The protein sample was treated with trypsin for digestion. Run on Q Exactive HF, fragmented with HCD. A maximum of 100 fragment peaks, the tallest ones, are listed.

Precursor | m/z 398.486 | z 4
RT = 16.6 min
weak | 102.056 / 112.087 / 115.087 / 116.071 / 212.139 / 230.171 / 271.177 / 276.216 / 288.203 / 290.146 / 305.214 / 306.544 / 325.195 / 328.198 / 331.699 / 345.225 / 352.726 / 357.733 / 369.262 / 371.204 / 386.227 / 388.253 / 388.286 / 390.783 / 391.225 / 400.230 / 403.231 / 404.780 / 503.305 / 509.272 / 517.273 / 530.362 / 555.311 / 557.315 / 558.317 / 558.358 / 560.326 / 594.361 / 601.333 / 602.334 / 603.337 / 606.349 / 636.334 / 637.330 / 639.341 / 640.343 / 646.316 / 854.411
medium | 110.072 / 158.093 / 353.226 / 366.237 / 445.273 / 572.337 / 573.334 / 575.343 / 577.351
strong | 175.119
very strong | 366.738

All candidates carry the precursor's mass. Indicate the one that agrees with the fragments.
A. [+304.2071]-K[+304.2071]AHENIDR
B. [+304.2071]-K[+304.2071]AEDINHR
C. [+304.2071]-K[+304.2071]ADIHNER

Candidate A. Looking at matched b and y ions, we get 8 for A, 4 for B and 4 for C.

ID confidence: very strong
What each peak is:
102.056 Imm-E
110.072 Imm-H
112.087 Imm-R-NH3
158.093 y1-NH3
175.119 y1
290.146 y2
305.214 intact tag
369.262 b1^2+
403.231 y3
404.780 b2^2+
517.273 y4
646.316 y5
854.411 y7